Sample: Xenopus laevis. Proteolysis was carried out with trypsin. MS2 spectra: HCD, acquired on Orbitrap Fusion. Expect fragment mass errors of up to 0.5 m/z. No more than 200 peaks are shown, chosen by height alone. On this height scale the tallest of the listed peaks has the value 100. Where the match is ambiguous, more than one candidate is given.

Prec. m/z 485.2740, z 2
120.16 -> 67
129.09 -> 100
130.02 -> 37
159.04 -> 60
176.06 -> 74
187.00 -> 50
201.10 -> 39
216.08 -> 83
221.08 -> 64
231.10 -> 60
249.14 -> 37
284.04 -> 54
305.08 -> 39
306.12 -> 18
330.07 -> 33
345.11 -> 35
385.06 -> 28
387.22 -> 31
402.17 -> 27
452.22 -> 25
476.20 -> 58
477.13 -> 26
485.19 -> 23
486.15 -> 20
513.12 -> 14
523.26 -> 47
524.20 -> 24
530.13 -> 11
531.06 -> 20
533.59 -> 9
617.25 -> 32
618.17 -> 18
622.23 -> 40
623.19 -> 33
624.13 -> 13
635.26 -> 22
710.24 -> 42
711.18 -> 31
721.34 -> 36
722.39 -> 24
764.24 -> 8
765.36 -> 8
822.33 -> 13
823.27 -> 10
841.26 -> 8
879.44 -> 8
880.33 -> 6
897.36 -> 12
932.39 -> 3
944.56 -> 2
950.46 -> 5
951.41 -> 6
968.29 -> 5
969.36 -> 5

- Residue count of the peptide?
  9 amino acid residues.

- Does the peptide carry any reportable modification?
  No modifications to list.

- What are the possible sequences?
  * FTVVAFSKA (confidence 99%)

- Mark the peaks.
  [(221.08, "a2"), (231.10, "b2-H2O"), (476.20, "precursor-H2O++"), (523.26, "y5"), (622.23, "y6"), (305.08, "y3"), (249.14, "b2"), (721.34, "y7"), (330.07, "b3-H2O"), (452.22, "y4"), (822.33, "y8")]

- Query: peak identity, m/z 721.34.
  The peak at m/z 721.34 is the ion y7, which here means the last 7 residues (VVAFSKA), charge 1+.